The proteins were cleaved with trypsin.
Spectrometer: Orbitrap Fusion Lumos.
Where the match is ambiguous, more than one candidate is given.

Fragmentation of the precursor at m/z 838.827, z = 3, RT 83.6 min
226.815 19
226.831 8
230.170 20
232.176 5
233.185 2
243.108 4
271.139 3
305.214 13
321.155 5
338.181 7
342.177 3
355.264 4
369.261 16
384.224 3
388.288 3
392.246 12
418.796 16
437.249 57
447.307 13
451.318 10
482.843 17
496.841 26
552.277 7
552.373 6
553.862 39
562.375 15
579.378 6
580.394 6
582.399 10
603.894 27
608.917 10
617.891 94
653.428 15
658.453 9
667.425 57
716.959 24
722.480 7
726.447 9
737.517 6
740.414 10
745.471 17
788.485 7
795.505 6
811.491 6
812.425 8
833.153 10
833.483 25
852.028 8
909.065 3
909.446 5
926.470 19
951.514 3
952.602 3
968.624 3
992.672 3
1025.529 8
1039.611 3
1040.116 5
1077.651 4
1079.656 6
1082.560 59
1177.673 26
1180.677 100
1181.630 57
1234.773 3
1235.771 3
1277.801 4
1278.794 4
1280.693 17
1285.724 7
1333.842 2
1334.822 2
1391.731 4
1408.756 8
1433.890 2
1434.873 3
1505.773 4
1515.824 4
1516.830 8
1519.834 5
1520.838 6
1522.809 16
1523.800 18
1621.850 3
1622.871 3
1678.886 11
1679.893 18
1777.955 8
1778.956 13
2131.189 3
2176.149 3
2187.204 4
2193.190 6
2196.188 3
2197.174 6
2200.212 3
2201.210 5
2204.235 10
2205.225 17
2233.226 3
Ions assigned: y2 +YR = 338.181, y3 +V = 437.249, y4 +D = 552.277, y6 +LF = 812.425, y7 +N = 926.470, y9 +GV = 1082.560, y10 +V = 1181.630, y11 +V = 1280.693, y12 +Q = 1408.756, y13 +N = 1522.809, y15 +GV = 1678.886, y16 +V = 1777.955, b1 +[TMTpro]-K[TMTpro] = 737.517, b1 2+ = 369.261, b2 2+ +V = 418.796, b3 2+ +G = 447.307, b4 +V = 992.672, b4 2+ = 496.841, b5 2+ +N = 553.862, b6 +Q = 1234.773, b6 2+ = 617.891, b7 +V = 1333.842, b7 2+ = 667.425, b8 2+ +V = 716.959, b9 2+ +G = 745.471, b11 2+ +VN = 852.028, b14 2+ +LFD = 1039.611, y2-NH3 = 321.155, y7-NH3 = 909.446, y12-NH3 = 1391.731, y13-NH3 = 1505.773, precursor-NH3 3+ = 833.153, int(NQ) = 243.108, int(GVN) = 271.139, int(VNQ) = 342.177, int(QVVG) = 384.224, tag ion = 305.214, precursor-NH3 3+ isotope = 833.483, b14 2+ isotope = 1040.116, b6 isotope = 1235.771, y15 isotope = 1679.893, y16 isotope = 1778.956
Plausible peptides:
  [TMTpro]-K[TMTpro]VGVNQVVGVNLFDVYR (0.99)
Mods: a TMTpro tag on the N-terminus and a TMTpro tag on K1
Bonds covered: 14 of 16
Order not fixed by the main ion series: L12-F13, Y16-R17